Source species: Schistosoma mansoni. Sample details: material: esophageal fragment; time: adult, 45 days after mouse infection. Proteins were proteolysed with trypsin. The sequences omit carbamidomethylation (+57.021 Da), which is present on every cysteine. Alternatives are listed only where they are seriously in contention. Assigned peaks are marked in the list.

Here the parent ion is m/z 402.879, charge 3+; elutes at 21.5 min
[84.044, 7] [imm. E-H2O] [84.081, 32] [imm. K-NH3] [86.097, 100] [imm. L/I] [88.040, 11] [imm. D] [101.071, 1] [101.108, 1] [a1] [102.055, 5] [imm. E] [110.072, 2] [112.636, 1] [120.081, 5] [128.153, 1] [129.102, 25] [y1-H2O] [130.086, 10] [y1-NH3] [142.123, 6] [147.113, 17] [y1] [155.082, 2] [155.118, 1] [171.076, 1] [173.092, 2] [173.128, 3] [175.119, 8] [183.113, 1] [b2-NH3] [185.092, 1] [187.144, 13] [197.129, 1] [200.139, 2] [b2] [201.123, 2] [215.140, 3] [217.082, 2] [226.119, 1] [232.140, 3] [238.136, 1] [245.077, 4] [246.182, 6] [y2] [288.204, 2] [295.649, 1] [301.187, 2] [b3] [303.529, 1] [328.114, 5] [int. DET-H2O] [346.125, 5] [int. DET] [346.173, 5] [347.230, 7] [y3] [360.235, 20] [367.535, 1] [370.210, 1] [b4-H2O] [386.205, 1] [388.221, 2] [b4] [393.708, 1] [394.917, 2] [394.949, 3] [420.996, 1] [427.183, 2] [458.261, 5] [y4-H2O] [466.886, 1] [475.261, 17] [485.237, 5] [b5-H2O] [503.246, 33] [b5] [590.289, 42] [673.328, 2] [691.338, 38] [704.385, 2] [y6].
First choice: KATSDLDETVK
Assignment confidence: 99%
PTMs: none
Elemental formula: C50H87N13O21
Calculated mass: 1205.6139 Da
Share of listed intensity explained: 58%
Bond coverage: 7 of 10
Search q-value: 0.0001
Taxon: Schistosoma mansoni
Neutral mass: 1205.615 Da